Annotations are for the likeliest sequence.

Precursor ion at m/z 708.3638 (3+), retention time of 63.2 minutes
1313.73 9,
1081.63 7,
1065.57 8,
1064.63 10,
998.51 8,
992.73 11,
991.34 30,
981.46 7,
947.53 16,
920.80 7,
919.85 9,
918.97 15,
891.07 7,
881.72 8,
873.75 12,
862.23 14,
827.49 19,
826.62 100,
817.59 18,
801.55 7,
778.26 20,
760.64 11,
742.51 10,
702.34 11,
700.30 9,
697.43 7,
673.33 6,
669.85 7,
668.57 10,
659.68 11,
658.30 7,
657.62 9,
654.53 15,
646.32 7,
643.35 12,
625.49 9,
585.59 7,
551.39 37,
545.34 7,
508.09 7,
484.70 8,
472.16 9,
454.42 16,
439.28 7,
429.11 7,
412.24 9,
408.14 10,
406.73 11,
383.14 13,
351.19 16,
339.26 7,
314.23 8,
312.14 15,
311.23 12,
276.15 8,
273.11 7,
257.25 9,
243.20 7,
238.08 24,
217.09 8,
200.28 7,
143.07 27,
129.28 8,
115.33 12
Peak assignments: y2 +EK 276.15, y3 +Y 439.28, y5 +GF 643.35, y8 +QVK 998.51, y11 +SLD 1313.73, y11++ 657.62, y13++ +GL 742.51, y14++ +A 778.26, y15++ +P 826.62, y16++ +A 862.23, y18++ +GG 918.97, y19++ +G 947.53, y20++ +S 991.34, b2 +AA 143.07, b7 472.16, b10 +PAG 697.43, y8-NH3 981.46, y15-H2O++ 817.59, b6-H2O 383.14, b18-H2O++ 760.64, y15+++ or b8-H2O 551.39, p-H2O+++ 702.34
Peptide call: AASGGGAPAGLSLDQVKGFYEK, probability 99%
Modified residues: none; Formula: C94H147N25O31; Mass error: +0.0 ppm; Share of listed intensity explained: 49%; Protein match: Acetyltransferase component of pyruvate dehydrogenase complex (Mchl_3017, B7KRB9); Residues: 215-236; Order not shown by the fragments: S12-D14, Q15-K17, G18-F19, E21-K22

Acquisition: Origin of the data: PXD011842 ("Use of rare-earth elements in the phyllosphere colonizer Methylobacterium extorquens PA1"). Taxon: Methylorubrum extorquens PA1. Sample conditions: strain: PA1; material: bacterial cells. The sample was digested using trypsin. Instrument: Orbitrap Fusion (fragmentation by HCD). Fragment tolerance: 0.5 m/z.